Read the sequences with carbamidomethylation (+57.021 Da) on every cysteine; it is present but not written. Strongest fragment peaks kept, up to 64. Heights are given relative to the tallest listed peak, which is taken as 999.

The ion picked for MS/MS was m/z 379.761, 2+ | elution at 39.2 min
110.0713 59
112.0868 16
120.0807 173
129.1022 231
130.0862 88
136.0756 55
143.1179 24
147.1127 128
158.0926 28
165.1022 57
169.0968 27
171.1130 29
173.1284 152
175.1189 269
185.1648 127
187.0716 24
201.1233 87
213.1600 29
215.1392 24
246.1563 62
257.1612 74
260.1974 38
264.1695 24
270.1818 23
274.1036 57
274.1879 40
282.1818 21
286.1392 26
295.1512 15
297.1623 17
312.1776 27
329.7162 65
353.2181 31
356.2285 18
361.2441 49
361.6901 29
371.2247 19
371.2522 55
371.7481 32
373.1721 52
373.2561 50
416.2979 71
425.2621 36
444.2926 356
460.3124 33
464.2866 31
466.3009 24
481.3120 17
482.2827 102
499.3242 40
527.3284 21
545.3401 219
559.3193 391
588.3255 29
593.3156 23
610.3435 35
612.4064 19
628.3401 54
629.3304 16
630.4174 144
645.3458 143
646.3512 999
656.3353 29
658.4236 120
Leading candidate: KGIVTIK
Confidence: strong
Lower-ranked matches: nothing close
Modified residues: none
Molecular formula: C35H67N9O9
Calculated mass: 757.5062 Da
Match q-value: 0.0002
Measured neutral mass: 757.507 Da
Labelled peaks:
- y1, 147.1127
- y2, 260.1974
- y3, 361.2441
- y4, 460.3124
- y6, 630.4174
- b5, 499.3242
- b6, 612.4064
- y1-H2O, 129.1022
- y1-NH3, 130.0862
- b2-NH3, 169.0968
- b3-NH3, 282.1818
- b5-H2O, 481.3120

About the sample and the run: Peptides were produced with trypsin as the protease. Data were collected with HCD fragmentation on Orbitrap Exploris 480.